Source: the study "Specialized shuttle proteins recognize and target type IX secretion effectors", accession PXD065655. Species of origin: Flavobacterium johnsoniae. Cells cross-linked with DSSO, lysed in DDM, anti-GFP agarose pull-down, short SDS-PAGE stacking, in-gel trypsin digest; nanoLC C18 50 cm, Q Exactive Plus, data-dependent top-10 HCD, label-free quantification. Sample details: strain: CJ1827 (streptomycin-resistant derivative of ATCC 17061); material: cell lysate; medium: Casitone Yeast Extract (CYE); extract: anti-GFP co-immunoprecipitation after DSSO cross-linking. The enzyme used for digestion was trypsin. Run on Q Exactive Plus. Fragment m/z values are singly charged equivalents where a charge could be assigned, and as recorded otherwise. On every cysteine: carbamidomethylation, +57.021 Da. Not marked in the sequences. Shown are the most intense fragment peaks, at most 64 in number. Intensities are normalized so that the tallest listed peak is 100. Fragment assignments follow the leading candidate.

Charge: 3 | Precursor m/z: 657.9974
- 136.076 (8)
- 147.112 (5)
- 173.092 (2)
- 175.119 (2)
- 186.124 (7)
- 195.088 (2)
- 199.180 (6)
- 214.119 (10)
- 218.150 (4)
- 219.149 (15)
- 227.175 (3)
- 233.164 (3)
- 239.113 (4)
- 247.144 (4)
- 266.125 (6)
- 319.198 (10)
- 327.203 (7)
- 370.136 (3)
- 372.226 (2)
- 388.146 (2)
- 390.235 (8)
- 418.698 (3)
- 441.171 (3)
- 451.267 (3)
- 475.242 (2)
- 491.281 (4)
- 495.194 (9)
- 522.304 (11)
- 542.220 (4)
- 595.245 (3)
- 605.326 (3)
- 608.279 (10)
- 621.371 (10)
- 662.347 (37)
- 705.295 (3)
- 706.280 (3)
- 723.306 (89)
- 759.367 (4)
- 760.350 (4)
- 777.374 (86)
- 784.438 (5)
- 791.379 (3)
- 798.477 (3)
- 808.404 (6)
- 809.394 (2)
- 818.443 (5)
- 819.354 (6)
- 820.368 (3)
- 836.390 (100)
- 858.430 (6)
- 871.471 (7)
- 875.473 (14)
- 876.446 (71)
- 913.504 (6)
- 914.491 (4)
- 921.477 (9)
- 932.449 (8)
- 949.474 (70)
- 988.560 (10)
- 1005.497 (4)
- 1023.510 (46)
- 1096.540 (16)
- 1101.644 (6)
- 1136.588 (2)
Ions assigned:
mz,ion
147.112,y1 +K
218.150,y2 +A
319.198,y3 +T
390.235,y4 +A
491.281,y5 +T
605.326,y6 +N
662.347,y7 +G
777.374,y8 +D
876.446,y9 +V
1023.510,y10 +F
1136.588,y11 +L
266.125,b2 +HQ
495.194,b4 +DN
608.279,b5 +L
723.306,b6 +D
836.390,b7 +L
418.698,b7^2
949.474,b8 +L
475.242,b8^2
1096.540,b9 +F
372.226,y4-H2O
759.367,y8-H2O
760.350,y8-NH3
858.430,y9-H2O
1005.497,y10-H2O
705.295,b6-H2O
706.280,b6-NH3
932.449,b8-NH3
921.477,a8
173.092,internal TA
199.180,internal LL-CO
219.149,internal FV-CO
227.175,internal LL
247.144,internal FV
388.146,internal DGNT
ID: HQDNLDLLFVDGNTATAK
How sure: very strong, 99%
Could also be: none close
Modifications: none; Elemental formula: C85H134N24O30; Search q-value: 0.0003; Protein match: Dipeptidyl-peptidase-4 (SAMN05444388_101522, A0A1M5GQZ5); Location: 295-312; Taxon: Flavobacterium johnsoniae; Precursor neutral mass: 1970.970 Da